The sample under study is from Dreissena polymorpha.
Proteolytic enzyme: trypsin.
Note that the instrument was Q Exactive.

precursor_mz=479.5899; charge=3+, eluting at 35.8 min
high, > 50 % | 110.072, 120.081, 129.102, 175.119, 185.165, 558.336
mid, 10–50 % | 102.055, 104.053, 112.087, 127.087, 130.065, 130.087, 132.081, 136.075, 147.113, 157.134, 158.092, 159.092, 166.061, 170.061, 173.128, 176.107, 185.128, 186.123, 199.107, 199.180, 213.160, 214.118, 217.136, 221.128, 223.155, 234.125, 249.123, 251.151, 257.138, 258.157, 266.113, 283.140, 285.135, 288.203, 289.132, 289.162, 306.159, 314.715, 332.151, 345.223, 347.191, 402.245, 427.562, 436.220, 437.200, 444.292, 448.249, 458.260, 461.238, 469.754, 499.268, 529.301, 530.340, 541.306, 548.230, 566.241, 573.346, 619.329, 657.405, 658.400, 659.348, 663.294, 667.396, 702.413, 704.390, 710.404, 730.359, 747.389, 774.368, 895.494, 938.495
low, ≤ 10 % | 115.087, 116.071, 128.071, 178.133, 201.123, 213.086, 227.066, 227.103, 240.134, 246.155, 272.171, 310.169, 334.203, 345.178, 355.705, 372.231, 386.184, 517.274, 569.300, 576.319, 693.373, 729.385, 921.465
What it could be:
* LHFTPMHK(carb)NLR: 0.90
PTMs: carbamylation on K8 | Calculated mass: 1435.7507 Da | Matched intensity: 25% | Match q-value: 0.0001 | From protein: Kindlin-2 N-terminal domain-containing protein (DPMN_096116, A0A9D4LAJ9) | Species: Dreissena polymorpha | Stretches of unproven order: L1-H2, F3-T4, P5-M6
Matched peaks: 175.12 is y(1) | 288.20 is y(2) | 402.25 is y(3) | 573.35 is y(4) | 710.40 is y(5) | 355.71 is y(5)++ | 938.50 is y(7) | 469.75 is y(7)++ | 251.15 is b(2) | 499.27 is b(4) | 158.09 is y(1)-NH3 | 693.37 is y(5)-NH3 | 347.19 is y(5)-NH3++ | 921.47 is y(7)-NH3 | 461.24 is y(7)-NH3++ | 223.16 is a(2) | 386.18 is internal HFT | 104.05 is M immonium | 110.07 is H immonium | 112.09 is R-NH3 immonium | 120.08 is F immonium